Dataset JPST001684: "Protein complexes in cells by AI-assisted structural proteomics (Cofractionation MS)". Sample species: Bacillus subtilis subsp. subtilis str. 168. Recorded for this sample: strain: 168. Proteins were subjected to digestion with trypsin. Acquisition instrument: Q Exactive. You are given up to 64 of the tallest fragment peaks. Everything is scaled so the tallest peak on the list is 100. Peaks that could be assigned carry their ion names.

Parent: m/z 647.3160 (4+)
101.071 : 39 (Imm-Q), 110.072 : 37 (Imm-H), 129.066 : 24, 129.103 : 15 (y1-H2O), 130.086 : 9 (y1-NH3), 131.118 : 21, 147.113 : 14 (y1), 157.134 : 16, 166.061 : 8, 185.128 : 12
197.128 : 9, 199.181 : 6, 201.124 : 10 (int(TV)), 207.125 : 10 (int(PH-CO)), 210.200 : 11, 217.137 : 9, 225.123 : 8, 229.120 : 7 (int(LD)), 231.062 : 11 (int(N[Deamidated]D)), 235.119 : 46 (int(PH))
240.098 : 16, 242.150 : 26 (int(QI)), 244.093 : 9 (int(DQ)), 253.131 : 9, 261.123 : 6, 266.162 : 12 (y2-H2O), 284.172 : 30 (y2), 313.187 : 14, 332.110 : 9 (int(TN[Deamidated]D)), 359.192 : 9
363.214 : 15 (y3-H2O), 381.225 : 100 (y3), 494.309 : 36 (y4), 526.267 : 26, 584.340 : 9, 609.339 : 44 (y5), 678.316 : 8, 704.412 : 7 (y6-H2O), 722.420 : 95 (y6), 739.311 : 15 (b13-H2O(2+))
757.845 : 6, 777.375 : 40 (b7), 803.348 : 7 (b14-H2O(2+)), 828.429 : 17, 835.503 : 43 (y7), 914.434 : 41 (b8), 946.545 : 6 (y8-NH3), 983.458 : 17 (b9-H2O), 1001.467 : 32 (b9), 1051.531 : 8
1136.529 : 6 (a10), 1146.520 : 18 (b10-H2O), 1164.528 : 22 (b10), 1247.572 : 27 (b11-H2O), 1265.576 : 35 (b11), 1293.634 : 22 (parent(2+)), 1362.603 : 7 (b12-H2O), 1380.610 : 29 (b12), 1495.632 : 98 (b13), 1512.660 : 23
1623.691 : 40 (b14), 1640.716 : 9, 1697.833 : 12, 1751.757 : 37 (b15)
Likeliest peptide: RGMMTTVHSYTN[Deamidated]DQQILDLPHK
Match probability: 80%
Runners-up: RGMMTTVHSYTNDQ[Deamidated]QILDLPHK, probability 10%; RGMMTTVHSYTNDQQ[Deamidated]ILDLPHK, probability 5%
Too few site-determining ions to place the modification firmly.
Protein match: Glyceraldehyde-3-phosphate dehydrogenase 1 (gapA, P09124)
Taxon: Bacillus subtilis
Measured neutral mass: 2585.235 Da